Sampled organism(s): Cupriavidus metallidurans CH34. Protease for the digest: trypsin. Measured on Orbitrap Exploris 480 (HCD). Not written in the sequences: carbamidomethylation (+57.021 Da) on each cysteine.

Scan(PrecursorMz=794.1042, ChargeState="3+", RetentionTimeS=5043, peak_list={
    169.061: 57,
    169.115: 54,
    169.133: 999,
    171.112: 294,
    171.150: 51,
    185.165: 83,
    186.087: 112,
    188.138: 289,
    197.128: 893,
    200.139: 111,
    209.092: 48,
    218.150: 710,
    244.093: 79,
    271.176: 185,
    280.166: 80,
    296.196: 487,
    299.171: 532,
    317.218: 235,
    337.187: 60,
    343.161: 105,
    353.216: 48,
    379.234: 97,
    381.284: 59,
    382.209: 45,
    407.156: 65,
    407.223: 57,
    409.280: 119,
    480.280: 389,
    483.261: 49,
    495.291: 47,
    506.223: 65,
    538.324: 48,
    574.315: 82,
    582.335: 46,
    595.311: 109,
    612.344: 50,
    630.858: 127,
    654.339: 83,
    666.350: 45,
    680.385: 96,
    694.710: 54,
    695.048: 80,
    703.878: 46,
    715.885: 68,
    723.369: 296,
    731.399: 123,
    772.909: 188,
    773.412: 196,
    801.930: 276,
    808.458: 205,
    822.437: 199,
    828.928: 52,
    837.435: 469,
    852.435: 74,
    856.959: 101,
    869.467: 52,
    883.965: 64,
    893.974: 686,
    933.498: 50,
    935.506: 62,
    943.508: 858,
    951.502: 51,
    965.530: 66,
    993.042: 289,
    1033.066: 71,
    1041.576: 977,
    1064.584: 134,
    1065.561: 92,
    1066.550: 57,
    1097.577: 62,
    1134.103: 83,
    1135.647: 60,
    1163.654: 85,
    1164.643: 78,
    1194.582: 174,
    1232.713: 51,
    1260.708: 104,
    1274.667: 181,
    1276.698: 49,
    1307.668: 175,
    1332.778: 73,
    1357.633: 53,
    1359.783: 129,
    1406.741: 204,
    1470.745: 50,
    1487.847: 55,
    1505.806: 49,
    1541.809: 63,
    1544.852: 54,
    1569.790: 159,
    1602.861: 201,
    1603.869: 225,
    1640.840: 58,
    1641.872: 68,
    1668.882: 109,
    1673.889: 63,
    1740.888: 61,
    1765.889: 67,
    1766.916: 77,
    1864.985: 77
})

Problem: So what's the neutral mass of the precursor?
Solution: The value is 2379.291 Da, the product of (m/z − 1.00728) and 3.

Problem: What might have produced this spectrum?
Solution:
1. IGQPVVIENRPGAGGIVGADYVAK | 0.99

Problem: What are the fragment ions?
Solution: 169.13 is internal-PV-CO, 171.11 is b2, 186.09 is internal-GQ, 197.13 is internal-PV, 200.14 is y2-H2O, 218.15 is y2, 244.09 is internal-EN, 271.18 is a3, 296.20 is internal-PVV, 299.17 is b3, 317.22 is y3, 343.16 is internal-VGAD, 382.21 is internal-GQPV, 407.16 is internal-GADY, 409.28 is internal-PVVI, 480.28 is y4, 495.29 is b5, 538.32 is internal-PVVIE, 595.31 is y5, 630.86 is b12++, 666.35 is y6, 694.71 is y21+++, 695.05 is y21+++ M+1, 715.89 is y15++, 723.37 is y7, 772.91 is y16++, 773.41 is y16++ M+1, 822.44 is y8, 828.93 is y17-NH3++, 837.44 is y17++, 893.97 is y18++, 933.50 is b9-NH3, 935.51 is y9, 943.51 is y19++, 993.04 is y20++, 1033.07 is y21-NH3++, 1041.58 is y21++, 1134.10 is y23++, 1232.71 is a12, 1260.71 is b12, 1274.67 is y14, 1673.89 is y17